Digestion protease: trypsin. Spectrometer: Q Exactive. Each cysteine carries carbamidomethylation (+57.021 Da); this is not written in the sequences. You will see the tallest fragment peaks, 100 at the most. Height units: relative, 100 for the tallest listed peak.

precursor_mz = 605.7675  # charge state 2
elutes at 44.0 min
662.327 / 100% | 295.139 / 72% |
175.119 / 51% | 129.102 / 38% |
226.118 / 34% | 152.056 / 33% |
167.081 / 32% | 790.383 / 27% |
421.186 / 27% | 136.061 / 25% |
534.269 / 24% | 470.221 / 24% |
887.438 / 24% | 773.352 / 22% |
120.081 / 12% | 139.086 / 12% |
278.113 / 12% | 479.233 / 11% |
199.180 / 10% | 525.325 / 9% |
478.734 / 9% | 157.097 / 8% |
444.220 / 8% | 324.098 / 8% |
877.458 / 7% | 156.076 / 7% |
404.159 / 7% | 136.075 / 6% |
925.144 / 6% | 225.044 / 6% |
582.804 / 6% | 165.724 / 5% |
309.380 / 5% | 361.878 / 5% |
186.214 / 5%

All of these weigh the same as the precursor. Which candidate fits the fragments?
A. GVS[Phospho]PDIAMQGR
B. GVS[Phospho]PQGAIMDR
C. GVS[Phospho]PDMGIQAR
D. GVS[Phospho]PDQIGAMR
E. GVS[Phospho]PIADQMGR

Choice B (GVS[Phospho]PQGAIMDR). Counting the matched b and y ions gives 6 for A, 9 for B, 6 for C, 6 for D and 6 for E.

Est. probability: 99%
Ions assigned: 129.102 is a2, 139.086 is b2-H2O, 157.097 is b2, 175.119 is y1, 226.118 is b3-H3PO4, 324.098 is b3, 404.159 is y3-NH3, 421.186 is y3, 444.220 is y8 2+, 478.734 is y9-H3PO4 2+, 479.233 is y9-H3PO4 2+ M+1, 534.269 is y4, 662.327 is y6, 773.352 is y7-NH3, 790.383 is y7, 887.438 is y8